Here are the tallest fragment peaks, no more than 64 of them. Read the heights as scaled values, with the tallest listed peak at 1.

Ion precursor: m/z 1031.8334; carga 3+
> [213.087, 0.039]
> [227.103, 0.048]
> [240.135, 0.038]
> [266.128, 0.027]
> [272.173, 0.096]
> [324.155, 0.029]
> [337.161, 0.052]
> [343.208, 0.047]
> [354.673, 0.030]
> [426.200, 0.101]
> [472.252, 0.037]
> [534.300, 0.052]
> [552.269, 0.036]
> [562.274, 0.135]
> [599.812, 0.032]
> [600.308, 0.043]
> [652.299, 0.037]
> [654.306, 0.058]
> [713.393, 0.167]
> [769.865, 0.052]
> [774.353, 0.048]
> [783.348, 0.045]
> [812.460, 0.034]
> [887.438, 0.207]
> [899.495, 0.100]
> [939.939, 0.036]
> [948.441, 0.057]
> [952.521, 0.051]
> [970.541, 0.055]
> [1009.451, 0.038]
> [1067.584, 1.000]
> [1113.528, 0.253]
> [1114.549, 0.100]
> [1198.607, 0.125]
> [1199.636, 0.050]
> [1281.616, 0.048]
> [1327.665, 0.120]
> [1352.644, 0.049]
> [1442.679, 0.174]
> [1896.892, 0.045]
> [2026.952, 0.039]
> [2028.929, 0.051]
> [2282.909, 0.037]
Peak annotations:
- y(2), 272.173
- y(3), 343.208
- y(4), 472.252
- y(5), 600.308
- y(6), 713.393
- y(7), 812.460
- y(8), 899.495
- y(9), 970.541
- y(10), 1067.584
- y(10)++, 534.300
- y(11), 1198.607
- y(11)++, 599.812
- y(12), 1327.665
- y(13), 1442.679
- b(3), 266.128
- b(4), 337.161
- b(6), 562.274
- b(8), 774.353
- b(9), 887.438
- b(11), 1113.528
- b(13), 1281.616
- b(14), 1352.644
- b(16)++, 769.865
- b(19)++, 948.441
- y(9)-H2O, 952.521
- b(19)-NH3++, 939.939
- int. PD, 213.087
- int. PE, 227.103
- int. PAA, 240.135
- int. PEP, 324.155
- int. PAAAD, 426.200
- int. PDLPE, 552.269
Rank 1: AGHAPQPDLPEPAAADLDEMPASVLQEARP - 99%
Modified residues: none; Theoretical neutral mass: 3092.4873 Da; Matched intensity: 86%; Bonds covered: 21 of 29; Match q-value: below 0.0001; Source protein: Oligopeptide/dipeptide ABC transporter, ATPase subunit (Pden_1325, A1B1N6); Location: 322-351; Protein's organism: Paracoccus denitrificans; Measured neutral mass: 3092.478 Da

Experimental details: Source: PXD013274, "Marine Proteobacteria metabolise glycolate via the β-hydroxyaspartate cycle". The specimen is from Paracoccus denitrificans PD1222. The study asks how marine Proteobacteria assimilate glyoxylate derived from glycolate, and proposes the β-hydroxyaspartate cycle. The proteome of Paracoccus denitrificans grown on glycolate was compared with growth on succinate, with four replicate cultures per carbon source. Sample details: strain: PD1222; material: cells; time: mid-exponential phase; extract: SDS lysate, tryptic peptides (SP3). The protease here was trypsin. Instrument: Q Exactive.